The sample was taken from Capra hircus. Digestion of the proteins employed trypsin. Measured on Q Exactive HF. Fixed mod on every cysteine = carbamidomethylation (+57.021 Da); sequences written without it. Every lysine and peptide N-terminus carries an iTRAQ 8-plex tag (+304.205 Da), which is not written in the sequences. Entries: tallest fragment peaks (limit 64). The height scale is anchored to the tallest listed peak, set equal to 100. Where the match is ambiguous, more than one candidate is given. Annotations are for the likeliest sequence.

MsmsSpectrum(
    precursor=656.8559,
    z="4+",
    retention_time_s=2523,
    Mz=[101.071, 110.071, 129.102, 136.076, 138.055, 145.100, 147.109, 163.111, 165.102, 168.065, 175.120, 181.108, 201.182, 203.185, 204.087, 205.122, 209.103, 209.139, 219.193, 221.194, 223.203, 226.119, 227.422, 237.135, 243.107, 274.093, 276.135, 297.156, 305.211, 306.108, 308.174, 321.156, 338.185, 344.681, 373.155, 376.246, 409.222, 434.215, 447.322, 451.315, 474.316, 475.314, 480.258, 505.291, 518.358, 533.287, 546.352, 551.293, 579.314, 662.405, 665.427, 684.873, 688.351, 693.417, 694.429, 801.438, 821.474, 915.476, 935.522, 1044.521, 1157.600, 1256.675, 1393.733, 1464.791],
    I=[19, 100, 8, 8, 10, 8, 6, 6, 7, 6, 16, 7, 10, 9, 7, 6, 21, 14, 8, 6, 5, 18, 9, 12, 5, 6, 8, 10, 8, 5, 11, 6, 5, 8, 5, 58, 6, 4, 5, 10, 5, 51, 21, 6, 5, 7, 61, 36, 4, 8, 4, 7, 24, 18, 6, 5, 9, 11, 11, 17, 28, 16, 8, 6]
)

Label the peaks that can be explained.
175.12 is y1 +R, 338.19 is y2 +Y, 409.22 is y3 +A, 480.26 is y4 +A, 551.29 is y5 +A, 688.35 is y6 +H, 344.68 is y6^2, 801.44 is y7 +L, 915.48 is y8 +N, 1044.52 is y9 +E, 1157.60 is y10 +I, 579.31 is y10^2, 1256.68 is y11 +V, 1393.73 is y12 +H, 1464.79 is y13 +A, 376.25 is b1 +A, 475.31 is b2 +V, 546.35 is b3 +A, 693.42 is b4 +F, 821.47 is b5 +Q, 935.52 is b6 +N, 684.87 is b10^2, 321.16 is y2-NH3, 447.32 is a2, 518.36 is a3, 665.43 is a4, 181.11 is int AH-CO, 209.10 is int AH, 209.14 is int HV-CO, 226.12 is int PQ, 237.14 is int HV, 243.11 is int QN, 276.14 is int FQ, 297.16 is int PQA, 308.17 is int AHV, 434.22 is int PQAH, 533.29 is int PQAHV, 101.07 is imm Q, 110.07 is imm H, 136.08 is imm Y, 305.21 is cleaved tag

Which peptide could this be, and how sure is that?
AVAFQNPQAHVIENLHAAAYR
P(correct): 99%

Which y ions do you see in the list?
y1, y2, y3, y4, y5, y6, y7, y8, y9, y10, y11, y12 and y13.

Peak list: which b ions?
b1, b2, b3, b4, b5, b6 and b10.

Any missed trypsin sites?
Zero.